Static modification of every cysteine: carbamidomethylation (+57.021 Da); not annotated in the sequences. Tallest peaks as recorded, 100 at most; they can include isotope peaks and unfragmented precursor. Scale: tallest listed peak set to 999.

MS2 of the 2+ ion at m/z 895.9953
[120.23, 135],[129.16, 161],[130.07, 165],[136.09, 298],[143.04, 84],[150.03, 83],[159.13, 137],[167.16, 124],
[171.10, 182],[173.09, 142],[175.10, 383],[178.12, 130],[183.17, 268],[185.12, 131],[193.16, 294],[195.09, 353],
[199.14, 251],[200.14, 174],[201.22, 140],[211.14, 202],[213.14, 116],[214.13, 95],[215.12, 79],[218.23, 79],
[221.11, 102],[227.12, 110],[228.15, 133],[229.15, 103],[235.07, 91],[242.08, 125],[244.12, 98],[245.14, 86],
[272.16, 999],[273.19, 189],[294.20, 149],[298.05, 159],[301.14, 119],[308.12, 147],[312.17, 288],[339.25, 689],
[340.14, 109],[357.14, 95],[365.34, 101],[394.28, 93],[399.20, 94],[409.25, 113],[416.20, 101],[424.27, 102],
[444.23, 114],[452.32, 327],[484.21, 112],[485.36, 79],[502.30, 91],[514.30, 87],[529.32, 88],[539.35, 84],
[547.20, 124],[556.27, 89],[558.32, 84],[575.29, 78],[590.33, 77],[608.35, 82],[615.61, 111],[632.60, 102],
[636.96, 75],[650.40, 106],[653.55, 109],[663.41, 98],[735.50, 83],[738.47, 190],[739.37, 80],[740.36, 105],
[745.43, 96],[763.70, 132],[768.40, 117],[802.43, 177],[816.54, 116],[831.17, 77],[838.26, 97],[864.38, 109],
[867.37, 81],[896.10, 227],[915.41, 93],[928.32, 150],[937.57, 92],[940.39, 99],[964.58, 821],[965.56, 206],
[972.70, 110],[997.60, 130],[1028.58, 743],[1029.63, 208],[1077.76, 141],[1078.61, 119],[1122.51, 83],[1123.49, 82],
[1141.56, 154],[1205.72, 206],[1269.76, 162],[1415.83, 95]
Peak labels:
175.10	y1+ +R
416.20	y3+ +QL
558.32	y5+ +AA
802.43	y7+ +PM[+15.9949]
1028.58	y9+ +PE
1141.56	y10+ +L
1269.76	y11+ +Q
199.14	b2+ +TP
312.17	b3+ +L
409.25	b4+ +P
650.40	b6+ +IQ
294.20	b3-H2O+
745.43	b7-H2O+
171.10	a2+
735.50	a7+
1205.72	a11+
1029.63	y9+ 13C
Best match: TPLPIQLPEPM[+15.9949]AAQLR (confident, 99%)
Modifications: oxidation on M11 | Monoisotopic mass: 1789.9760 Da | Precursor neutral mass: 1789.976 Da | Residues the ladder does not order: T1-P2, P8-E9, P10-M11, Q14-L15

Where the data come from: The origin of the sample is Mycolicibacterium smegmatis. Experimental condition: material: whole cells; medium: Middlebrook 7H9; time: mid-exponential phase (OD600 0.8); genotype: wild type. Peptides were generated by digestion with trypsin. Measurements were performed with Orbitrap Fusion as the instrument. Fragments were measured at unit resolution, so match them within 0.5 m/z.